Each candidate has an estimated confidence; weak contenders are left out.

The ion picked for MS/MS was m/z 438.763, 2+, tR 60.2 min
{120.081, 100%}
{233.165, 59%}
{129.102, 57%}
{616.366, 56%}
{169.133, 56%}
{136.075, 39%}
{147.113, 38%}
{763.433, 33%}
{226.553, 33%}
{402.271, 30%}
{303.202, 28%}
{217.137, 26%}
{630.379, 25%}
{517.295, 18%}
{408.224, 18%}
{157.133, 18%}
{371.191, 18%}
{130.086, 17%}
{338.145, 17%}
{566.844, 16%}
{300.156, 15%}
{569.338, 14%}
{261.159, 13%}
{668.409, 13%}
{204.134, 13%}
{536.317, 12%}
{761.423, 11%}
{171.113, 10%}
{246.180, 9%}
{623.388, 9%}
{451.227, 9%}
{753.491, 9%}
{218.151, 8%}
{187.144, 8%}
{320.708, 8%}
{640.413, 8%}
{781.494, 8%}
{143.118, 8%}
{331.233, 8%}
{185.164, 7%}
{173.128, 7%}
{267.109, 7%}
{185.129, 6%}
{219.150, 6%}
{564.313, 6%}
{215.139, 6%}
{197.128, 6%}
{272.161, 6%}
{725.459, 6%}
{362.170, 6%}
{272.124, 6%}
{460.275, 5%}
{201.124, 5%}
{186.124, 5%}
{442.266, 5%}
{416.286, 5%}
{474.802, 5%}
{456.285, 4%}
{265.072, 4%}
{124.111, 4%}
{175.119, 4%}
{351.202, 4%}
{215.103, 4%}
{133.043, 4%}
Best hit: LFVDVGVK, 99%
Molecular formula: C42H69N9O11 | Calculated monoisotopic mass: 875.5117 Da | Explained intensity: 47% | Bonds covered: 7 of 7 | Source protein: Peptidase family protein (Ferpe_1936, H9UEP2) | Precursor neutral mass: 875.511 Da | Residues the ladder does not order: none
Fragment ions:
120.08	imm F
129.10	y1-H2O
130.09	y1-NH3
147.11	y1
233.17	a2
246.18	y2
261.16	b2
272.12	int. DVG
303.20	y3
362.17	int. FVD
371.19	int. VDVG
402.27	y4
517.30	y5
616.37	y6
763.43	y7
Probably co-isolated: LMGIELAK, charge 2, m/z 437.76; its peaks: y2 218.15, y3 331.23, y4 460.28, y6 630.38, y7 761.42

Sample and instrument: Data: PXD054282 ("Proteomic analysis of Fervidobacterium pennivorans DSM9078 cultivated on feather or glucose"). Sample source (organism): Fervidobacterium pennivorans DSM 9078. Sample details: strain: DSM 9078; genome: CP003260. The protease used was trypsin. The instrument was Orbitrap Exploris 480.